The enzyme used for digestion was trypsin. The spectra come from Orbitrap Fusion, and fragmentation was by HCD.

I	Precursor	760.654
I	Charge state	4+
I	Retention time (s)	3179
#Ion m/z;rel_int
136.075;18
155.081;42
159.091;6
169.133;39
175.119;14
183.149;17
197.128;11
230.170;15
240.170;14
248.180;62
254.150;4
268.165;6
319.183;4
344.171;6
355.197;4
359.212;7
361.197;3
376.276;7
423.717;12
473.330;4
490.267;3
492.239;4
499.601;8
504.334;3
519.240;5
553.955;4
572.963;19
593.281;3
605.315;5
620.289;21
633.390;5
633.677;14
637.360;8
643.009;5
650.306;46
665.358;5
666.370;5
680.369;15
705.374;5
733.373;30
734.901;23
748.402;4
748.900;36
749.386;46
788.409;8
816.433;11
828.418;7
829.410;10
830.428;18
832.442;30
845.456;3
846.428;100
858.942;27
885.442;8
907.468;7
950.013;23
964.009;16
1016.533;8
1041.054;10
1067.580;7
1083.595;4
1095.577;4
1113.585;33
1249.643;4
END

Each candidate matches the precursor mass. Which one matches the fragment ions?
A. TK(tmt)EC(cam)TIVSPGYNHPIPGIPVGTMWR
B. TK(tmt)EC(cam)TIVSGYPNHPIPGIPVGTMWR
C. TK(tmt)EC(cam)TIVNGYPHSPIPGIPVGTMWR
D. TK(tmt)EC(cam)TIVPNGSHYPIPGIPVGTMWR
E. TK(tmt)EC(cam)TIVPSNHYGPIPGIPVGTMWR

Answer: E (TK(tmt)EC(cam)TIVPSNHYGPIPGIPVGTMWR).

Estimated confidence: 90%
Explained peaks: {"y7": 846.43, "y5": 650.31, "y6": 749.39, "int(GP)": 155.08, "int(VP-CO)": 169.13, "b11(2+)": 748.90, "y10": 1113.59, "y15-NH3(2+)": 832.44, "b13(2+)": 858.94, "b13(3+)": 572.96, "b12(2+)": 830.43, "imm. Y": 136.08, "b15(2+)": 964.01, "b10(2+)": 680.37, "cleaved tag": 230.17, "y1": 175.12, "y7(2+)": 423.72, "b21(3+)": 816.43, "int(VP)": 197.13, "y7-NH3": 829.41, "b17(2+)": 1041.05, "b11(3+)": 499.60, "y9": 1016.53, "y7-H2O": 828.42, "b14(2+)": 907.47, "y2-NH3": 344.17, "imm. W": 159.09, "b14(3+)": 605.32, "b15(3+)": 643.01, "y10-H2O": 1095.58, "b4": 748.40, "int(PVGT)": 355.20, "b12(3+)": 553.96, "int(PVG)": 254.15, "y3": 492.24, "y2": 361.20, "y4": 593.28}